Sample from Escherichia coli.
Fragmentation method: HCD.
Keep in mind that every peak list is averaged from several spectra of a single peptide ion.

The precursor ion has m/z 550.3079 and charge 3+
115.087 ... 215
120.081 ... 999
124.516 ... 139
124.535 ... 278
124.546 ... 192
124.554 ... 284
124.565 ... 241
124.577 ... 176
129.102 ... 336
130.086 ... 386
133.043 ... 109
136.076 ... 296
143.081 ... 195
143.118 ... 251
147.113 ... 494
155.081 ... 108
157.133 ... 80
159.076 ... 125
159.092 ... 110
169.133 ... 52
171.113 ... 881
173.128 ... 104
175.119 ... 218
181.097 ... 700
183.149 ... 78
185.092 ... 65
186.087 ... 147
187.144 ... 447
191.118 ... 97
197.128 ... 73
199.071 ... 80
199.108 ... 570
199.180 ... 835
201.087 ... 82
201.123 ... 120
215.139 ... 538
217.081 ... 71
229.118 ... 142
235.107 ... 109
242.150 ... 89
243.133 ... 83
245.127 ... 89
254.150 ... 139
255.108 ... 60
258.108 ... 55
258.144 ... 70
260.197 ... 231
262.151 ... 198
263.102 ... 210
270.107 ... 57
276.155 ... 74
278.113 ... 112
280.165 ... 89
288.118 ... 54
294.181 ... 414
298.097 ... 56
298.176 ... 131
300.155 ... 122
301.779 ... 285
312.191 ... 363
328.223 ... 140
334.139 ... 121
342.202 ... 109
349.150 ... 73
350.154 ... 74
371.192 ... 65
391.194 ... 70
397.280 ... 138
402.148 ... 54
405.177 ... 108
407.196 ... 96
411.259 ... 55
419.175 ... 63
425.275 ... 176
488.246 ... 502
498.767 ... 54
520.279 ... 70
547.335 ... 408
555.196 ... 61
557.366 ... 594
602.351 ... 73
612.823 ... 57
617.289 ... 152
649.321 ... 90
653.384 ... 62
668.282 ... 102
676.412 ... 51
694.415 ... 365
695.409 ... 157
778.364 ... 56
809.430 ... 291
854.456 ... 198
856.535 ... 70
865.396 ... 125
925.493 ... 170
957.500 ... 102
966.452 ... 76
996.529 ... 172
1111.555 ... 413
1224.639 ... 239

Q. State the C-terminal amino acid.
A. K, that is, lysine.

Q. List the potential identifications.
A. PTLIIDAAC(+57.02)HPSILK
Assignment confidence: 99%
Other candidates: none close

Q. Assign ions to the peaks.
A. y1-H2O 129.102, y1-NH3 130.086, imm C(cam) 133.043, y1 147.113, a2 171.113, b2-H2O 181.097, y3²⁺ 187.144, b2 199.108, int. DAA 258.108, y2 260.197, int. PSI-H2O 280.165, b3-H2O 294.181, int. PSI 298.176, int. IDA 300.155, b3 312.191, int. TLI 328.223, int. IID 342.202, int. IDAA 371.192, a4 397.280, int. PSIL 411.259, b4 425.275, y9²⁺ 498.767, y5 557.366, y11²⁺ 612.823, b6 653.384, y6-H2O 676.412, y7 854.456, y8 925.493, y9 996.529, y10 1111.555, y11 1224.639

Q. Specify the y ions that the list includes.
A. y1, y2, y3, y5, y7, y8, y9, y10 and y11.

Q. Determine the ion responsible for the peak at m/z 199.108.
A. The peak at m/z 199.108 is the ion b2, which here means the first 2 residues (PT), charge 1+.

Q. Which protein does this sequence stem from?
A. Starvation-sensing protein RspB (rspB, P38105), residues 229 to 243.